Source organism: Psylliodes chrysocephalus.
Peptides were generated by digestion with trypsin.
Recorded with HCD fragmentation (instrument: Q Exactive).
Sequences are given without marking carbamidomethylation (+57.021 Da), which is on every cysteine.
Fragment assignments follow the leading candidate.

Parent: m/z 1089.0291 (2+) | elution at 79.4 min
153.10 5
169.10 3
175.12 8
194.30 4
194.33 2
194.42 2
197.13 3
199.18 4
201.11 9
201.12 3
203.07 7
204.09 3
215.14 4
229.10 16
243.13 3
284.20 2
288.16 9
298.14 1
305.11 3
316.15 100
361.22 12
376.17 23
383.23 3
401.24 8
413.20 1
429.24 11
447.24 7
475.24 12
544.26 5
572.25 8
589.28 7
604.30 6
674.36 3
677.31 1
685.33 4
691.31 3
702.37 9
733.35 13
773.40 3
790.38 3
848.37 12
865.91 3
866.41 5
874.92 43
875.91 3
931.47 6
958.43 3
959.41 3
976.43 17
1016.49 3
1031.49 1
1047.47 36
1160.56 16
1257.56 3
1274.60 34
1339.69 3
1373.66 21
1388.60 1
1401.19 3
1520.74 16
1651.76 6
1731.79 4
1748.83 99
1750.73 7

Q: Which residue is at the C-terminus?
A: That is arginine (R).

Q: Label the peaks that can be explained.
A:
175.12  y1
201.11  int. PM-CO
203.07  b2
229.10  int. PM
288.16  a3
298.14  b3-H2O
316.15  b3
361.22  y3
376.17  int. PMF
401.24  a4
429.24  b4
475.24  int. PMFV
589.28  int. PMFVN
604.30  y5
702.37  int. PMFVNL
733.35  y6
848.37  y7
865.91  y15-H2O²⁺
866.41  y15-NH3²⁺
874.92  y15²⁺
931.47  y16²⁺
958.43  y8-H2O
959.41  y8-NH3
976.43  y8
1047.47  y9
1160.56  y10
1257.56  y11-NH3
1274.60  y11
1373.66  y12
1520.74  y13
1651.76  y14
1731.79  y15-NH3
1748.83  y15

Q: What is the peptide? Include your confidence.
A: SDLIPMFVNLAQDEQDSVR
Posterior probability: 99%
Alternatives: none

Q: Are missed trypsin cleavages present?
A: No site was missed.

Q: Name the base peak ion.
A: Peak m/z 316.15 -> b3: the first 3 residues (SDL), charge 1+.

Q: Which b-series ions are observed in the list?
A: b2, b3 and b4.